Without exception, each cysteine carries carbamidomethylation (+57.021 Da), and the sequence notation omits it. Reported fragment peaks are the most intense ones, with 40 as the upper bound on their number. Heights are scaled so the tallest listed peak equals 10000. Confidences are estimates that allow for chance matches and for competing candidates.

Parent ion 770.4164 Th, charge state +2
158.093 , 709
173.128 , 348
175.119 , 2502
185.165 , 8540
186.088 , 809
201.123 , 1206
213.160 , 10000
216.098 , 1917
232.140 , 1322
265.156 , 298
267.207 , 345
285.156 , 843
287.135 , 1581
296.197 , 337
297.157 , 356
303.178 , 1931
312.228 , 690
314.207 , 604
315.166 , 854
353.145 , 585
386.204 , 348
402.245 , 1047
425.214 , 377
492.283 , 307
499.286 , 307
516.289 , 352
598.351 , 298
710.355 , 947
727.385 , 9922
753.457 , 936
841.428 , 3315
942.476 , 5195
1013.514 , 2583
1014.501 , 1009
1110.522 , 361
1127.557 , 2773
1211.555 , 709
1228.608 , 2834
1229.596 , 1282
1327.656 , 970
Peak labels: [(175.12, "y1"), (232.14, "y2"), (303.18, "y3"), (402.25, "y4"), (516.29, "y5"), (727.39, "y7"), (841.43, "y8"), (942.48, "y9"), (1013.51, "y10"), (1127.56, "y11"), (1228.61, "y12"), (213.16, "b2"), (312.23, "b3"), (598.35, "b6"), (158.09, "y1-NH3"), (710.36, "y7-NH3"), (1110.52, "y11-NH3"), (185.17, "a2"), (173.13, "VT-CO internal"), (186.09, "NA internal"), (201.12, "VT internal"), (216.10, "TN internal"), (285.16, "NVA internal"), (287.14, "TNA internal"), (296.20, "LVT-H2O internal"), (297.16, "VTN-H2O internal"), (314.21, "LVT internal"), (315.17, "VTN internal"), (386.20, "VTNA internal"), (425.21, "PNNV internal")]
Interpretation: VLVTNATNPNNVAGR
Posterior probability: 0.99
Modifications: none
Chemical formula: C64H110N22O22
Bond coverage: 12 of 14
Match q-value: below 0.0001
Protein: DUF92 domain-containing protein (NCU11040, A7UWQ6)
Organism: Neurospora crassa
Precursor neutral mass: 1538.818 Da
Stretches of unproven order: V1-L2, P9-N10

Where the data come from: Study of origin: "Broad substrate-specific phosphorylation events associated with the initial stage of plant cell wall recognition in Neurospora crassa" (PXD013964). Sample from Neurospora crassa. Proteolytic enzyme: trypsin. Recorded on Q Exactive.